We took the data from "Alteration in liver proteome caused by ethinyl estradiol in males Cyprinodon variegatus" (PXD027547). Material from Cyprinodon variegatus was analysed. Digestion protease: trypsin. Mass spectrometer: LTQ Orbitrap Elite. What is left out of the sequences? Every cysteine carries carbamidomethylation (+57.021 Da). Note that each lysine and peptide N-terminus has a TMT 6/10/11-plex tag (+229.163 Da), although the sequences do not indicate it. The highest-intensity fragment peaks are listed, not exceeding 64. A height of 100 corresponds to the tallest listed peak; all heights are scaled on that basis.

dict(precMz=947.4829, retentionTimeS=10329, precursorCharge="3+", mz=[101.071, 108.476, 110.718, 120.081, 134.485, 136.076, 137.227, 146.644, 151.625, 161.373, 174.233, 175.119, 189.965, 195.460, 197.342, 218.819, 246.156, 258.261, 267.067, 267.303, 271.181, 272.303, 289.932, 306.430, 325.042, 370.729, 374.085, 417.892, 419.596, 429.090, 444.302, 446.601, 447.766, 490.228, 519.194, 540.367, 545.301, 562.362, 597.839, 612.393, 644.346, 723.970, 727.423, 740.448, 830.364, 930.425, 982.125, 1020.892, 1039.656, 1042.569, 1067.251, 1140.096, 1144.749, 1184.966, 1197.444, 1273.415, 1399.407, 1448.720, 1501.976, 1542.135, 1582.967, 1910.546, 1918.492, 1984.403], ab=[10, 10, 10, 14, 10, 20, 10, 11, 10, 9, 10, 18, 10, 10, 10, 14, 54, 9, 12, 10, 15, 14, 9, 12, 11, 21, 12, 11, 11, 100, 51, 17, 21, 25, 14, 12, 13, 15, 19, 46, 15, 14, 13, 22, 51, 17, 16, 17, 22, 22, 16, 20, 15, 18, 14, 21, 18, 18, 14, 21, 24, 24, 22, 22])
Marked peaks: 175.12 -> y1 +R | 246.16 -> y2 +A | 490.23 -> y4 +ED | 830.36 -> y7 +PQD | 444.30 -> b2 +TL | 612.39 -> b4 +PA | 740.45 -> b5 +Q | 101.07 -> imm(Q) | 120.08 -> imm(F) | 136.08 -> imm(Y)
Match: TLPAQATEYTFAFIQVPQDEDAR
Reliability: 0.90
PTMs: only the fixed ones; Formula: C125[13C]4H195N30[15N]O41; Theoretical neutral mass: 2839.4231 Da; Intensity explained: 26%; Precursor neutral mass: 2839.427 Da; Stretches of unproven order: T1-L2, P3-A4, A6-V16, P17-D19, E20-D21